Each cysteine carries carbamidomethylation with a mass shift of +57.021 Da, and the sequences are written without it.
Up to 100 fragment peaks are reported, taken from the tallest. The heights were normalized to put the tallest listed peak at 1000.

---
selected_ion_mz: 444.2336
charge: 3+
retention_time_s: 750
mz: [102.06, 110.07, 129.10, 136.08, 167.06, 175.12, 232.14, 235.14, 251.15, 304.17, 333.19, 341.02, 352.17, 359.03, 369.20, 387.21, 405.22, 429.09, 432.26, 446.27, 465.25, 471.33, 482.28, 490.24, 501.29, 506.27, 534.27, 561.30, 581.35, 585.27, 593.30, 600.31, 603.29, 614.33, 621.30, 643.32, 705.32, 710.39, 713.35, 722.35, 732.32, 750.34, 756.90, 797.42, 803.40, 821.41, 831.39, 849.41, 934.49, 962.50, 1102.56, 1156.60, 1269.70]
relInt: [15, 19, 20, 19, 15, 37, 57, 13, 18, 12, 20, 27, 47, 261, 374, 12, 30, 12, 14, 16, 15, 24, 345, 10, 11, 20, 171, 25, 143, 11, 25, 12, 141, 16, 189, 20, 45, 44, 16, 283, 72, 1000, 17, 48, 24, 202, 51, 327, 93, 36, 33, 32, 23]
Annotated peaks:
- 102.06: imm E
- 110.07: imm H
- 175.12: y1
- 232.14: y2
- 251.15: internal-IH
- 352.17: y3-NH3
- 369.20: y3
- 387.21: b3-H2O
- 405.22: b3
- 465.25: y4-NH3
- 482.28: y4
- 506.27: a4
- 534.27: b4
- 581.35: y5
- 593.30: a5
- 603.29: b5-H2O
- 621.30: b5
- 710.39: y6
- 722.35: a6
- 732.32: b6-H2O
- 750.34: b6
- 797.42: y7
- 821.41: a7
- 831.39: b7-H2O
- 849.41: b7
- 934.49: a8
- 962.50: b8
Ranking:
  RFTESEVIHGR | 99%
Molecular formula: C57H91N19O18
Mass error: +0.0 ppm
Matched intensity: 84%
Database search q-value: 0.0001
Neutral mass: 1329.679 Da

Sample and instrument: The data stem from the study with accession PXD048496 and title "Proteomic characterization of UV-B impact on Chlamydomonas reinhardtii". Species: Chlamydomonas reinhardtii. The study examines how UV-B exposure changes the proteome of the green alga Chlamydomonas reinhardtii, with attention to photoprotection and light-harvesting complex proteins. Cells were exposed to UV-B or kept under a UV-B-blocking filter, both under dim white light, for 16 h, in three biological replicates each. Digest: trypsin. Instrument used: Q Exactive HF.